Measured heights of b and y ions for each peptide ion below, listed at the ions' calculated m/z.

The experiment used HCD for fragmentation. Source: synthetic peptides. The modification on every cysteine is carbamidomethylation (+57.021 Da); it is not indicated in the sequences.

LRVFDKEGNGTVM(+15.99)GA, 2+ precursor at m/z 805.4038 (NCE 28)
<pre>
270.1924 | 16 = b2
294.1118 | 100 = y3
369.2609 | 6 = b3
393.1802 | 18 = y4
516.3293 | 28 = b4
551.2494 | 7 = y6
558.7935 | 7 = b10^2
609.3173 | 14 = b11^2
631.3562 | 75 = b5
658.8515 | 43 = b12^2
722.3138 | 10 = y8
732.3692 | 31 = b13^2
759.4512 | 19 = b6
760.8799 | 18 = b14^2
888.4938 | 27 = b7
945.5153 | 9 = b8
979.4513 | 22 = y10
1059.5582 | 18 = b9
1116.5796 | 16 = b10
1217.6273 | 9 = b11
1316.6957 | 46 = b12
</pre>

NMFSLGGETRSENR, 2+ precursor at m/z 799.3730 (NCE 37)
<pre>
175.1190 | 53 = y1
246.0907 | 100 = b2
289.1619 | 99 = y2
393.1591 | 58 = b3
418.2045 | 6 = y3
446.2176 | 2 = y7^2
474.7283 | 5 = y8^2
480.1911 | 20 = b4
503.2390 | 10 = y9^2
505.2365 | 27 = y4
559.7811 | 12 = y10^2
603.2971 | 14 = y11^2
676.8313 | 30 = y12^2
742.3516 | 17 = y13^2
762.3853 | 14 = y6
948.4493 | 3 = y8
1005.4708 | 15 = y9
1093.5095 | 8 = b10
1118.5549 | 5 = y10
1180.5415 | 2 = b11
1205.5869 | 11 = y11
1309.5841 | 26 = b12
1352.6553 | 6 = y12
1423.6271 | 13 = b13
</pre>

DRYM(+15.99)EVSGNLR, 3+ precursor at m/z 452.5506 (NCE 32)
<pre>
175.1190 | 11 = y1
272.1353 | 7 = b2
273.6534 | 2 = y5^2
288.2030 | 3 = y2
291.6207 | 5 = b4^2
356.1420 | 5 = b5^2
402.2459 | 4 = y3
435.1987 | 17 = b3
449.1922 | 1 = b7^2
459.2674 | 22 = y4
546.2994 | 100 = y5
582.2341 | 20 = b4
645.3679 | 7 = y6
711.2767 | 36 = b5
774.4105 | 3 = y7
810.3451 | 2 = b6
</pre>